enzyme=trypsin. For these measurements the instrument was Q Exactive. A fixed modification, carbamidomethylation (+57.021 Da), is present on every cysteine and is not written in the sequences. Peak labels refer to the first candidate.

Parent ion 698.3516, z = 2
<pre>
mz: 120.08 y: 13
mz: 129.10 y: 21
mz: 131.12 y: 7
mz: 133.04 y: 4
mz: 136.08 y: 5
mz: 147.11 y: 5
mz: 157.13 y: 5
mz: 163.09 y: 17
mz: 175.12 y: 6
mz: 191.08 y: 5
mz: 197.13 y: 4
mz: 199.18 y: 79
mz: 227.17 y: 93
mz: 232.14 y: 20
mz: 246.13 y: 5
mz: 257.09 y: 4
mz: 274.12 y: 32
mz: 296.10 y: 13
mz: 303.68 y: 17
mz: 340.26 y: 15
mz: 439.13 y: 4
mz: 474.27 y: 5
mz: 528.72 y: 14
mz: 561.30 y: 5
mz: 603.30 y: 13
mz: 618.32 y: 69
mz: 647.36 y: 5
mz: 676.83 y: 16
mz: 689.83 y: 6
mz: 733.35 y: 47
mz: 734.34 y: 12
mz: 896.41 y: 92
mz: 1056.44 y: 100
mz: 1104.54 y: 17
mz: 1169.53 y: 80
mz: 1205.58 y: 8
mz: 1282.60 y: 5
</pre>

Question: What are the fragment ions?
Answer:
133.04,imm C(cam)
136.08,imm Y
175.12,y1
199.18,a2
227.17,b2
232.14,y2
246.13,internal-LC-CO
274.12,internal-LC
340.26,b3
439.13,internal-CYD
474.27,y4
528.72,y9^2+
561.30,y5
618.32,y6
689.83,prec-NH3^2+
733.35,y7
896.41,y8
1056.44,y9
1169.53,y10
1282.60,y11

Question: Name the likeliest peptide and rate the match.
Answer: ILLCYDGSLEGR
Estimated confidence: almost certain

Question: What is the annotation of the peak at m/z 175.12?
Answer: The peak at m/z 175.12 belongs to y1, i.e. the last residue (R), charge 1+.

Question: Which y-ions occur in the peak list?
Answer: y1, y2, y4, y5, y6, y7, y8, y9, y10 and y11.